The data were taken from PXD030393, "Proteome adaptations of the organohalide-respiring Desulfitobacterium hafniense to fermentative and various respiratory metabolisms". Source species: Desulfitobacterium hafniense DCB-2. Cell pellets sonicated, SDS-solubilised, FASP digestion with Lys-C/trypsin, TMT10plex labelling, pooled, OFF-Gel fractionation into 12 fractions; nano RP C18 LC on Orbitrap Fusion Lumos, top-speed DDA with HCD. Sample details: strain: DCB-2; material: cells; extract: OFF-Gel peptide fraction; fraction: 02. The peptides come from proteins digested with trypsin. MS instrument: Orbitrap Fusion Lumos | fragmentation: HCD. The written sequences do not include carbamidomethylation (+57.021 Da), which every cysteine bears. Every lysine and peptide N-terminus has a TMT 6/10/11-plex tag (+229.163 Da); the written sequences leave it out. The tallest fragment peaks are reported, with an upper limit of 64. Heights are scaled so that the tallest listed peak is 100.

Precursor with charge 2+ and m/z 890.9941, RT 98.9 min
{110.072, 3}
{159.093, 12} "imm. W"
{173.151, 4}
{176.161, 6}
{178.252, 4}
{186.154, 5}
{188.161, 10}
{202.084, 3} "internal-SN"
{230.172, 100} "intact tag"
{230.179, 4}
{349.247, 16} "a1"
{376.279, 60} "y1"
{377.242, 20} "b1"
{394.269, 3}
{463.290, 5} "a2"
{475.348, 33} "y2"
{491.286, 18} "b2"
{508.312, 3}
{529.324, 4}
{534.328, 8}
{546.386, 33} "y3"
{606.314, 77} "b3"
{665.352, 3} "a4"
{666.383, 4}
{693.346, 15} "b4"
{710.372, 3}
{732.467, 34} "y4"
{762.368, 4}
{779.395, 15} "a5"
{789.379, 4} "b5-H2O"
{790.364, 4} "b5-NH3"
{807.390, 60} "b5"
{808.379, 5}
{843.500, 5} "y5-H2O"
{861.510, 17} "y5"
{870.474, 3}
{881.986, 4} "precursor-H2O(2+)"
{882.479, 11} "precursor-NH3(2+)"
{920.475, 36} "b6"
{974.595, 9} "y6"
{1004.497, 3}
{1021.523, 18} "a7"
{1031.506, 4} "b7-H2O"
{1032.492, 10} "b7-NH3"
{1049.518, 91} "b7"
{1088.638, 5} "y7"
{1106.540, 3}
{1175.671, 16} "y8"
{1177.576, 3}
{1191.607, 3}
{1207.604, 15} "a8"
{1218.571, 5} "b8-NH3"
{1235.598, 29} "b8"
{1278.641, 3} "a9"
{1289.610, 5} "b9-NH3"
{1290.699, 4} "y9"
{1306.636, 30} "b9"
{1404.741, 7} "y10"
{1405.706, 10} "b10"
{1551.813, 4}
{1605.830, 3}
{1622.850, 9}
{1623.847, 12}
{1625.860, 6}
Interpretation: FNDSNLEWAVK (near certain)
Molecular formula: C76[13C]8H127N17[15N]2O23
Matched intensity: 88%
Backbone bonds with an ion: 10 of 10
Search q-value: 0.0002
Protein match: Ig domain protein (Dhaf_4481, B8FWI4)